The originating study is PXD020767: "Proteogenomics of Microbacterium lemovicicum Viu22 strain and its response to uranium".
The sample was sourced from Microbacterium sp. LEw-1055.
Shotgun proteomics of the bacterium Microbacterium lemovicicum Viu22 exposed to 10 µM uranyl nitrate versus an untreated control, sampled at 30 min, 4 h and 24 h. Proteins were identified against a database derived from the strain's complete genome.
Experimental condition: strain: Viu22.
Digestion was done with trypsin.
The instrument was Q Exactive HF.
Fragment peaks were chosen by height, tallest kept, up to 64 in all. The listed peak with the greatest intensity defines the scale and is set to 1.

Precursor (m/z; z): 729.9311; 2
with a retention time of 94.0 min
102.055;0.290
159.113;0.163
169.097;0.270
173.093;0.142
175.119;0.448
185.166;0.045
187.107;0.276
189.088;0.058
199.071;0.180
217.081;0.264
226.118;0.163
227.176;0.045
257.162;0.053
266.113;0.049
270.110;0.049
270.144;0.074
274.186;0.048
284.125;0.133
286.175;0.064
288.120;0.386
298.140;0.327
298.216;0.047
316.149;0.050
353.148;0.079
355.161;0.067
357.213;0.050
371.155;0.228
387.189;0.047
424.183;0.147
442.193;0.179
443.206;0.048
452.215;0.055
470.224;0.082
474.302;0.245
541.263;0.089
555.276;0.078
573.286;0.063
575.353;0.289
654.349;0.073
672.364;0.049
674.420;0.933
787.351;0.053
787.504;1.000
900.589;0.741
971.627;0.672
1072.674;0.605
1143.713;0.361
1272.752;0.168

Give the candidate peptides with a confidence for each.
1. VSEATALIVTSLVR (prob. 99%)

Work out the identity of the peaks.
imm(E) 102.055 | a2 159.113 | b2-H2O 169.097 | internal-AT 173.093 | y1 175.119 | b2 187.107 | internal-TS 189.088 | internal-SE-H2O 199.071 | internal-SE 217.081 | internal-LI 227.176 | y2-NH3 257.162 | internal-SEA-H2O 270.110 | y2 274.186 | internal-TAL 286.175 | internal-SEA 288.120 | b3-H2O 298.140 | internal-ALI 298.216 | b3 316.149 | internal-ATAL 357.213 | b4 387.189 | b5-H2O 470.224 | y4 474.302 | b6-H2O 541.263 | y5 575.353 | b7-H2O 654.349 | b7 672.364 | y6 674.420 | y7 787.504 | y8 900.589 | y9 971.627 | y10 1072.674 | y11 1143.713 | y12 1272.752